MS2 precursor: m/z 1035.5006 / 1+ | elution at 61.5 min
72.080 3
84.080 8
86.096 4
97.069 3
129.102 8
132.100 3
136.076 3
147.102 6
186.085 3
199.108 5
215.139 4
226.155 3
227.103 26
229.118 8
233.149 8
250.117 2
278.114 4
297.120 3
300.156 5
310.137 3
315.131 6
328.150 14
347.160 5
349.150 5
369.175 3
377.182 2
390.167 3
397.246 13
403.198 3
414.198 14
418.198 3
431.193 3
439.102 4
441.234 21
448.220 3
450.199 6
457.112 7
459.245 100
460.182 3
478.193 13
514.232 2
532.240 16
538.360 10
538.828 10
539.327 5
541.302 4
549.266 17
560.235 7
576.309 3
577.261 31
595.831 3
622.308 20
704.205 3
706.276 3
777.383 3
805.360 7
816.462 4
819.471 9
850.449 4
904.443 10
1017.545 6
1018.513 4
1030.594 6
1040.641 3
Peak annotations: y1 +L 132.10 | y2 +T 233.15 | y4 +PE 459.25 | y5 +Y 622.31 | b2 +VE 229.12 | b3 +A 300.16 | b4 +N 414.20 | b5 +Y 577.26 | y2-H2O 215.14 | y4-H2O 441.23 | b5-NH3 560.24 | a5 549.27 | PE-CO internal 199.11 | PE internal 227.10 | NY-CO internal 250.12 | NY internal 278.11 | EAN-H2O internal 297.12 | PET-H2O internal 310.14 | EAN internal 315.13 | PET internal 328.15 | ANY internal 349.15 | YPE internal 390.17 | EANY internal 478.19 | immonium V 72.08 | immonium L/I 86.10 | immonium Y 136.08
Sequence: VEANYPETL [confident, 99%]
PTMs: none; Formula: C46H70N10O17; Theoretical neutral mass: 1034.4920 Da; Intensity explained: 62%; Protein match: SEC14-like protein 1 (SEC14L1, Q92503); Position in protein: 421-429; Neutral mass: 1034.493 Da; Residues the ladder does not order: V1-E2, P6-E7

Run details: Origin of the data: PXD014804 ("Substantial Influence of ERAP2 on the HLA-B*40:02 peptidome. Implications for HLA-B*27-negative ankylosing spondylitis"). The sample comes from Homo sapiens. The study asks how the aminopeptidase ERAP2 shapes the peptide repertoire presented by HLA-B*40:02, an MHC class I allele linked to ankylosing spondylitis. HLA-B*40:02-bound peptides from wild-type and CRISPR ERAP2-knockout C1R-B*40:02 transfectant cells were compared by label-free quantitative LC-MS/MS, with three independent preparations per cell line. Sample conditions: strain: HMy2.C1R transfected with HLA-B*40:02; material: B lymphoblastoid cells; extract: HLA class I-bound peptides (W6/32 immunoaffinity, acid elution). No protease step here; the peptides were measured undigested. The measurements used Q Exactive as the mass spectrometer and HCD for fragmentation.